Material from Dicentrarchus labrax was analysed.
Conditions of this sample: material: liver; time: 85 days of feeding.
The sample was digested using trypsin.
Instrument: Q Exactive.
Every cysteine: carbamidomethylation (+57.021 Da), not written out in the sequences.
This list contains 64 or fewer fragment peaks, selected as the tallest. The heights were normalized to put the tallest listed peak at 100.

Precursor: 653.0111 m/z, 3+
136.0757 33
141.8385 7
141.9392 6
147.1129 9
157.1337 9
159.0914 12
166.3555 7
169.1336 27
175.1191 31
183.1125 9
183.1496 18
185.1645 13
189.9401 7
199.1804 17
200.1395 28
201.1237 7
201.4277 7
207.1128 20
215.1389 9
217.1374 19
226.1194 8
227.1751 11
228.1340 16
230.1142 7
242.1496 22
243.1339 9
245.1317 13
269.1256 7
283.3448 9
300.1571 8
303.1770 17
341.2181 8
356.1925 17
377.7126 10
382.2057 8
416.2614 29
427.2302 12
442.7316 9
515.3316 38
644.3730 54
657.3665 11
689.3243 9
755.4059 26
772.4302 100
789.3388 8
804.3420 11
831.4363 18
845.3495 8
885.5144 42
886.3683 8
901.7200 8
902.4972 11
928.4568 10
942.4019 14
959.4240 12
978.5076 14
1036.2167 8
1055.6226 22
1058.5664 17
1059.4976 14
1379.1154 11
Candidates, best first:
1. NLQACTDVGLIQEVLQR - firm, 99%
Modifications: only the fixed ones | Share of listed intensity explained: 53% | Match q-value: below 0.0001 | From protein: Neurobeachin (lrba, A0A8C4I0S3) | Measured neutral mass: 1956.011 Da
Explained peaks: y1 175.1191 | internal LI-CO 199.1804 | a2 200.1395 | internal LI 227.1751 | b2 228.1340 | internal LQ 242.1496 | y2 303.1770 | internal VLQ 341.2181 | b3 356.1925 | y6-H2O^2 377.7126 | y3 416.2614 | b4 427.2302 | y4 515.3316 | y5 644.3730 | y6-NH3 755.4059 | y6 772.4302 | y7 885.5144 | b9-NH3 942.4019 | b9 959.4240 | y9 1055.6226